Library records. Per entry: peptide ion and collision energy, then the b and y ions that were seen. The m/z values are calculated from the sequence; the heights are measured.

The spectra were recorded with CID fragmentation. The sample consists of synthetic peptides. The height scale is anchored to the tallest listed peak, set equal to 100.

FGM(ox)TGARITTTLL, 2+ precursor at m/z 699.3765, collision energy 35
245.186 8 y2
346.234 5 y3
352.133 4 b3
369.174 2 b7(2+)
409.261 1 y7(2+)
425.716 1 b8(2+)
444.779 2 y8(2+)
447.281 12 y4
453.180 4 b4
473.290 2 y9(2+)
476.239 5 b9(2+)
510.202 11 b5
523.814 5 y10(2+)
526.763 9 b10(2+)
548.329 10 y5
577.287 56 b11(2+)
581.239 4 b6
597.332 10 y11(2+)
625.842 54 y12(2+)
633.829 100 b12(2+)
661.413 8 y6
737.340 12 b7
817.514 6 y7
850.424 24 b8
888.551 6 y8
945.573 8 y9
951.472 36 b9
1046.620 9 y10
1052.519 24 b10
1153.567 24 b11
1266.651 2 b12

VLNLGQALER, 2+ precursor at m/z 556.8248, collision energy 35
175.119 3 y1
213.160 13 b2
304.162 12 y2
327.203 29 b3
417.246 13 y3
440.287 27 b4
450.749 28 y8(2+)
488.283 13 y4
497.308 6 b5
507.291 10 y9(2+)
616.341 14 y5
625.367 5 b6
673.363 100 y6
696.404 5 b7
786.447 25 y7
809.488 6 b8
900.490 62 y8
938.531 6 b9

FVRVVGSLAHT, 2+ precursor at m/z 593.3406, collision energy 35
257.124 10 y2
328.162 2 y3
403.245 4 b3
502.314 2 b4
519.806 40 y10(2+)
533.811 100 b10(2+)
601.382 4 b5
745.436 4 b7
783.436 2 y8
858.520 15 b8
929.557 96 b9

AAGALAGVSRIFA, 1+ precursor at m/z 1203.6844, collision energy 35
455.261 2 b6
512.283 3 b7
593.341 6 y5
611.351 3 b8
692.409 1 y6
698.383 2 b9
749.430 3 y7
820.468 3 y8
854.484 23 b10
933.552 2 y9
967.568 7 b11
1061.610 4 y11
1114.637 100 b12
1132.647 39 y12

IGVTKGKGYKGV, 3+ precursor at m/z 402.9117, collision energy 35
171.113 4 b2
418.753 1 y8(2+)
469.277 13 y9(2+)
516.814 2 b10(2+)
518.811 23 y10(2+)
523.287 2 y5
547.322 100 y11(2+)

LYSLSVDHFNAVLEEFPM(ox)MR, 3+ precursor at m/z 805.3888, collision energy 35
275.627 5 y4(2+)
277.155 1 b2
349.162 5 y5(2+)
364.187 2 b3
413.683 2 y6(2+)
453.195 6 y3
458.232 3 b8(2+)
477.271 2 b4
478.204 3 y7(2+)
531.766 6 b9(2+)
534.746 11 y8(2+)
550.248 100 y4
564.303 3 b5
584.280 7 y9(2+)
588.788 5 b10(2+)
624.306 21 b11(2+)
663.371 3 b6
673.841 26 b12(2+)
676.820 5 y11(2+)
697.316 77 y5
730.383 20 b13(2+)
750.355 4 y12(2+)
778.398 15 b7
794.904 28 b14(2+)
818.884 2 y13(2+)
826.359 39 y6
859.425 82 b15(2+)
876.398 11 y14(2+)
915.457 6 b8
925.932 7 y15(2+)
932.959 81 b16(2+)
955.401 46 y7
969.448 8 y16(2+)
981.486 8 b17(2+)
1025.990 6 y17(2+)
1055.004 2 b18(2+)
1062.526 2 b9
1068.485 37 y8
1069.506 41 y18(2+)
1120.524 15 b19(2+)
1151.038 7 y19(2+)
1167.554 5 y9
1176.568 3 b10
1238.591 2 y10
1247.605 11 b11
1346.674 28 b12
1459.758 6 b13
1588.801 1 b14

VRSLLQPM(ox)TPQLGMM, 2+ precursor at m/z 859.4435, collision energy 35
451.204 2 y4
456.293 2 b4
471.266 1 b8(2+)
569.377 13 b5
570.316 2 b10(2+)
676.316 18 y6
690.887 11 b12(2+)
697.436 100 b6
719.398 9 b13(2+)
777.363 5 y7
784.918 38 b14(2+)
794.488 2 b7
941.524 4 b8
1021.452 83 y9
1042.571 18 b9
1149.510 10 y10
1262.594 2 y11
1267.683 5 b11
1380.767 2 b12
1437.788 1 b13
1462.710 2 y13

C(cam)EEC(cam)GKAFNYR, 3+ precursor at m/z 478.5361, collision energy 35
226.616 2 y3(2+)
290.081 13 b2
300.150 2 y4(2+)
335.669 4 y5(2+)
338.182 5 y2
399.716 6 y6(2+)
418.157 4 b7(2+)
419.123 8 b3
428.227 18 y7(2+)
452.225 20 y3
508.243 28 y8(2+)
572.764 100 y9(2+)
579.154 2 b4
599.294 16 y4
636.175 4 b5
637.285 26 y10(2+)
670.331 22 y5
764.270 4 b6

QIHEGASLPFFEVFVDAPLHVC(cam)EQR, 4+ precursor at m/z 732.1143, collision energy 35
303.178 3 y2
362.175 2 b7(2+)
414.693 4 y6(2+)
418.717 3 b8(2+)
467.243 2 b9(2+)
519.761 16 y8(2+)
523.933 2 y13(3+)
540.777 3 b10(2+)
555.280 44 y9(2+)
566.947 1 y14(3+)
592.251 6 y4
612.793 73 y10(2+)
614.311 4 b11(2+)
615.970 5 y15(3+)
636.310 2 b6
662.327 32 y11(2+)
664.993 3 y16(3+)
678.833 16 b12(2+)
691.319 8 y5
697.344 100 y17(3+)
723.342 3 b7
735.862 1 y12(2+)
745.713 3 b20(3+)
778.735 2 b21(3+)
785.396 41 y13(2+)
787.728 6 y20(3+)
801.901 28 b14(2+)
828.378 7 y6
836.426 20 b8
849.917 25 y14(2+)
851.435 18 b15(2+)
895.436 1 y23(3+)
908.949 16 b16(2+)
923.451 18 y15(2+)
933.479 1 b9
941.462 2 y7
944.467 6 b17(2+)
996.985 9 y16(2+)
1038.515 9 y8
1045.512 32 y17(2+)
1080.547 4 b10
1109.552 1 y9
1224.579 2 y10
1227.616 1 b11

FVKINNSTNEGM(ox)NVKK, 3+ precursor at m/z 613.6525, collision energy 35
244.665 1 b4(2+)
247.144 9 b2
275.208 4 y2
346.692 6 y6(2+)
358.708 1 b6(2+)
374.276 3 y3
375.239 4 b3
402.224 6 b7(2+)
411.213 4 y7(2+)
468.234 19 y8(2+)
488.319 16 y4
518.758 9 y9(2+)
562.274 7 y10(2+)
574.291 7 b10(2+)
602.366 43 b5
602.801 16 b11(2+)
635.354 3 y5
676.319 34 y12(2+)
692.376 26 y6
716.409 10 b6
733.341 87 b13(2+)
782.875 10 b14(2+)
796.907 100 y14(2+)
803.441 7 b7
821.419 13 y7
846.922 11 b15(2+)
904.489 6 b8
935.461 21 y8
1018.532 3 b9
1036.509 4 y9
1147.574 3 b10

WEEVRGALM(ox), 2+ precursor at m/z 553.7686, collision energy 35
166.053 25 y1
279.137 26 y2
316.129 31 b2
350.174 2 y3
396.208 1 y7(2+)
407.196 12 y4
414.704 1 b7(2+)
445.172 12 b3
460.729 1 y8(2+)
471.246 9 b8(2+)
544.240 41 b4
563.297 21 y5
662.365 25 y6
700.341 15 b5
757.363 2 b6
791.408 100 y7
828.400 25 b7
920.451 13 y8
941.484 51 b8